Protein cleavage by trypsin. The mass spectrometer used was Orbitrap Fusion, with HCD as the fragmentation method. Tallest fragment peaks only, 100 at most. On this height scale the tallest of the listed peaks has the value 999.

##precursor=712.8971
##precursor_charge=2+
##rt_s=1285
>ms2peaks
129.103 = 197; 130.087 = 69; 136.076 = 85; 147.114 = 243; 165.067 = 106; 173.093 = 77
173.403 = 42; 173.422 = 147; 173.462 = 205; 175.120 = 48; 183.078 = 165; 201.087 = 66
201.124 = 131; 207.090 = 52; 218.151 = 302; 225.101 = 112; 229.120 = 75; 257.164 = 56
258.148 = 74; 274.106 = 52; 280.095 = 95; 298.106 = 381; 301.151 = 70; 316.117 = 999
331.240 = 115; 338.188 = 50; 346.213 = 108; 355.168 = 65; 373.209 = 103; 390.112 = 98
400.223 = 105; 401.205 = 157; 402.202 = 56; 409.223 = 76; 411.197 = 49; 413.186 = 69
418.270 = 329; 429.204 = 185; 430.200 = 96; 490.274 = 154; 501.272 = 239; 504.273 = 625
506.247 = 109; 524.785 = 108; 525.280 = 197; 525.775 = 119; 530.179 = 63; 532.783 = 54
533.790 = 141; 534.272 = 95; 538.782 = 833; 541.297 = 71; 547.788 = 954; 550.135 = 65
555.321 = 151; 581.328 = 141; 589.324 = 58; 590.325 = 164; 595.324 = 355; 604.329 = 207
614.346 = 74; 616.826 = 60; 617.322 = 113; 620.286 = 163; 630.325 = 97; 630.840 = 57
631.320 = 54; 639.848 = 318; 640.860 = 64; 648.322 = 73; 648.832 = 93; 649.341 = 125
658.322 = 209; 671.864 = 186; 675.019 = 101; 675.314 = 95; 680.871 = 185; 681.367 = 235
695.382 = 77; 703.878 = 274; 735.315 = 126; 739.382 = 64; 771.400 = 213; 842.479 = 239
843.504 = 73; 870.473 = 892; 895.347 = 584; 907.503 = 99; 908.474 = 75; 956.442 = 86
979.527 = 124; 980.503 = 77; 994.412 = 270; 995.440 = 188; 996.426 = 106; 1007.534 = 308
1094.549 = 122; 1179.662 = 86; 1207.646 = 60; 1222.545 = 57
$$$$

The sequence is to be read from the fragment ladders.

The precursor's neutral mass is 1423.780 Da, given m/z 712.8971 and charge 2+.

Beginning at water plus a proton (19.018), read the y ions from the C-terminus:
y1 147.114: +128.096 = K
y2 218.151: +71.037 = A
y3 331.240: +113.089 = L/I
y4 418.270: +87.030 = S
y5 555.321: +137.051 = H
The last y ion falls 869.47 short of MH+, which corresponds to a gap, not read here

In the b series, reading runs from the N-terminus and begins at a proton (1.007):
b ion 274.106: +273.099 = a gap that could be C(+57.02) + L/I, or S + W
b ion 430.200: +156.094 = R
b ion 658.322: +228.122 = a gap that could be D + L/I, or E + V
b ion 771.400: +113.078 = L/I
b ion 870.473: +99.073 = V
b ion 1007.534: +137.061 = H
b ion 1094.549: +87.015 = S
b ion 1207.646: +113.097 = L/I
Between the last b ion and the whole peptide (MH+ - H2O): 199.13 = a gap that could be A + K

Combined: <gap 273.099>R<gap 228.122>LVHSLAK. These steps give only the mass of each gap. Each L may be isoleucine.

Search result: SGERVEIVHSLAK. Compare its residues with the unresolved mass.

Gap 273.099 -> SGE (273.096)
Gap 228.122 -> VE (228.111)
The peptide's calculated mass is 1423.778 Da.

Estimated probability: 99%
Peak annotations: 129.103 [y1-H2O]; 130.087 [y1-NH3]; 147.114 [y1]; 201.124 [y2-NH3]; 207.090 [int(HS-H2O)]; 218.151 [y2]; 225.101 [int(HS)]; 229.120 [int(VE)]; 274.106 [b3]; 331.240 [y3]; 409.223 [int(HSLA)]; 413.186 [b4-NH3]; 418.270 [y4]; 430.200 [b4]; 504.273 [b9^2]; 538.782 [b10-H2O^2]; 547.788 [b10^2]; 555.321 [y5]; 595.324 [b11-H2O^2]; 604.329 [b11^2]; 630.325 [a6]; 630.840 [b12-H2O^2]; 631.320 [b12-NH3^2]; 639.848 [b12^2]; 640.860 [y11^2]; 658.322 [b6]; 771.400 [b7]; 842.479 [a8]; 870.473 [b8]; 1007.534 [b9]; 1094.549 [b10]; 1179.662 [a11]; 1207.646 [b11]